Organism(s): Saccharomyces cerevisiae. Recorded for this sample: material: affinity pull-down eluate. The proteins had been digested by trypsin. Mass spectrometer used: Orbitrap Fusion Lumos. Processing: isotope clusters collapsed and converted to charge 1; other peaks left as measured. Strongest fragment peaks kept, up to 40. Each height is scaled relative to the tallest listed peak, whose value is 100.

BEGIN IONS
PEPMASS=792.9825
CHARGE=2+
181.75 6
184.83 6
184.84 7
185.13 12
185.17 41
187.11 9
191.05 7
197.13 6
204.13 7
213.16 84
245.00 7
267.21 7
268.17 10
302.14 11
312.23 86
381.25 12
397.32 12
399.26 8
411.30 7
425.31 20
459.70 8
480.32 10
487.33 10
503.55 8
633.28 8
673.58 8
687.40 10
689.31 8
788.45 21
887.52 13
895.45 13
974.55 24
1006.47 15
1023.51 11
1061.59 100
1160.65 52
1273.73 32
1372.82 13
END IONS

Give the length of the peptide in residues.
15 residues long.

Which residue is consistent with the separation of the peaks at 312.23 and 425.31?
The observed gap, 113.08, agrees with the residue mass of leucine or isoleucine (L/I), 113.08.

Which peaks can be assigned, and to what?
- 487.33: y4
- 687.40: y6 +EA
- 788.45: y7 +T
- 887.52: y8 +V
- 974.55: y9 +S
- 1061.59: y10 +S
- 1160.65: y11 +V
- 1273.73: y12 +L
- 213.16: b2 +LV
- 312.23: b3 +V
- 425.31: b4 +L
- 185.17: a2
- 397.32: a4
- 187.11: internal VS
- 302.14: internal TEA
- 399.26: internal VLVS
- 411.30: internal VVLV

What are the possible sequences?
LVVLVSSVTEANIIK
ID confidence: 0.99

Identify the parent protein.
Small ribosomal subunit protein eS12 (RPS12, P48589), residues 59 to 73.